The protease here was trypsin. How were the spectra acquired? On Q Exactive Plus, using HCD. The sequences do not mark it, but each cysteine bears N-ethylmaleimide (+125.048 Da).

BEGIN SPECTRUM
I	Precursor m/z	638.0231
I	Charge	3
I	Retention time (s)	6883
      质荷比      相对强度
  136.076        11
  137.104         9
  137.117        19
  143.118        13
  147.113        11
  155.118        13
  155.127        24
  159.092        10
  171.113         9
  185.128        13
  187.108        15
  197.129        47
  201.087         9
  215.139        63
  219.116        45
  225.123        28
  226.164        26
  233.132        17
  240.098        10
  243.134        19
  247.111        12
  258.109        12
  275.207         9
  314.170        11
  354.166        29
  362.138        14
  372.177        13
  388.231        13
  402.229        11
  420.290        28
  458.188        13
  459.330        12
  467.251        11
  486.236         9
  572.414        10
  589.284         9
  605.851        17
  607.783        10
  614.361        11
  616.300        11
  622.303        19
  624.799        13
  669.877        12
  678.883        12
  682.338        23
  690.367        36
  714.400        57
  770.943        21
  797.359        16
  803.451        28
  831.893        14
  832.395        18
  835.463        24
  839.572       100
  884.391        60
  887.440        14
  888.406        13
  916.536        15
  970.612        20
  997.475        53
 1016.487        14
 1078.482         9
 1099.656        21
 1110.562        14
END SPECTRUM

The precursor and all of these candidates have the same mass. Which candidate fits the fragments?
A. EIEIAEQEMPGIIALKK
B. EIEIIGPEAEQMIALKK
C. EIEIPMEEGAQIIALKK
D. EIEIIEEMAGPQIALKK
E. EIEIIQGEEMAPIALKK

A; EIEIAEQEMPGIIALKK.

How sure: 0.99
Peak labels:
147.113	y1
275.207	y2
459.330	y4
572.414	y5
839.572	y8
420.290	y8²⁺
970.612	y9
1099.656	y10
614.361	y11²⁺
678.883	y12²⁺
714.400	y13²⁺
770.943	y14²⁺
835.463	y15²⁺
243.134	b2
372.177	b3
605.851	y11-NH3²⁺
669.877	y12-H2O²⁺
225.123	b2-H2O
354.166	b3-H2O
467.251	b4-H2O
215.139	a2
143.118	int(GI-CO)
171.113	int(GI)
185.128	int(IA)
201.087	int(AE)
240.098	int(EQ-H2O)
258.109	int(EQ)
314.170	int(EIA)
458.188	int(AEQE)